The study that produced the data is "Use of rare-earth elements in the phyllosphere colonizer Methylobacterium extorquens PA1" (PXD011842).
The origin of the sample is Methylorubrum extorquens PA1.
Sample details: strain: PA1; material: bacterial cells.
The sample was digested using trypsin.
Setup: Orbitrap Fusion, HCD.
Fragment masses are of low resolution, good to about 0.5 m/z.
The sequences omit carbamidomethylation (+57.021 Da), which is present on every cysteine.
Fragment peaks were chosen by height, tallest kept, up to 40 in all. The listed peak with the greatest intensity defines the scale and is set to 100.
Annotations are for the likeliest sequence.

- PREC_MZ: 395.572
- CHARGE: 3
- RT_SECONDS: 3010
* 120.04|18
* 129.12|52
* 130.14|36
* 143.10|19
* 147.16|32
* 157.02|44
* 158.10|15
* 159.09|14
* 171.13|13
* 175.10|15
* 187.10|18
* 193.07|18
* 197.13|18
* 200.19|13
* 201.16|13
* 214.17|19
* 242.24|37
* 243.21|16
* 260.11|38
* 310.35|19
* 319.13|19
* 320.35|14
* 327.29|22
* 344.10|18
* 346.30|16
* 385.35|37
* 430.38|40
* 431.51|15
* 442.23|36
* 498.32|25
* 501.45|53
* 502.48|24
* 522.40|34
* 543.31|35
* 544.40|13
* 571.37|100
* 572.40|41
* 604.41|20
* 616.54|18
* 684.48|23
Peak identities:
* 147.16 = y1
* 260.11 = y2
* 430.38 = y4
* 501.45 = y5
* 214.17 = b2
* 442.23 = b4
* 571.37 = b5
* 684.48 = b6
* 129.12 = y1-H2O
* 242.24 = y2-H2O
* 197.13 = b2-NH3
* 431.51 = y4 iso1
* 502.48 = y5 iso1
* 572.40 = b5 iso1
Proposed peptide: GRVEEIAGLIK
Estimated confidence: firm
Mods: none; Molecular formula: C52H93N15O16; Monoisotopic mass: 1183.6925 Da; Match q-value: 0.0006; Taxon: Methylorubrum extorquens